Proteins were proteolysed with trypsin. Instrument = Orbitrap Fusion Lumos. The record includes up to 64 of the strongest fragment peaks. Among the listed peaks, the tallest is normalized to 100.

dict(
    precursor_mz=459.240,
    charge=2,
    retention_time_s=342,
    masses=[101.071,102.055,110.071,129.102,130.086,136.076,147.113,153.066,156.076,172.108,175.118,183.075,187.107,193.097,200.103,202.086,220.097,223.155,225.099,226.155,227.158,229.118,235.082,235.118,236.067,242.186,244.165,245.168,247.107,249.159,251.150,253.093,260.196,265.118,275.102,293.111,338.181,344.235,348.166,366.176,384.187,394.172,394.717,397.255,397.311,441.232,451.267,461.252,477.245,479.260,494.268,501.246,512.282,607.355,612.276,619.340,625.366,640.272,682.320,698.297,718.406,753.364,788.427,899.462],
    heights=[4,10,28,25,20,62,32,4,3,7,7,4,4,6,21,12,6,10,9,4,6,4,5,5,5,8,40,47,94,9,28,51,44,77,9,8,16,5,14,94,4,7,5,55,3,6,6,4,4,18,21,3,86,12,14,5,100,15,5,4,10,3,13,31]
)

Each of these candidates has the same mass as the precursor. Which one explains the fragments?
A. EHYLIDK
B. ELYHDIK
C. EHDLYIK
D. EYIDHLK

Option: D; peptide: EYIDHLK. Counting the matched b and y ions gives 3 for A, 6 for B, 4 for C and 8 for D.

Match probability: 99%
Peak annotations:
ion	m/z
a1	102.055
immonium H	110.071
y1-H2O	129.102
y1-NH3	130.086
immonium Y	136.076
y1	147.113
int(HL-CO)	223.155
int(DH-CO)	225.099
int(ID)	229.118
y2-H2O	242.186
int(HL)	251.150
int(DH)	253.093
y2	260.196
a2	265.118
b2-H2O	275.102
b2	293.111
int(IDH)	366.176
y6++	394.717
y3	397.255
int(IDHL)	479.260
y4-H2O	494.268
y4	512.282
y5-H2O	607.355
y5	625.366
b5-H2O	640.272
y6	788.427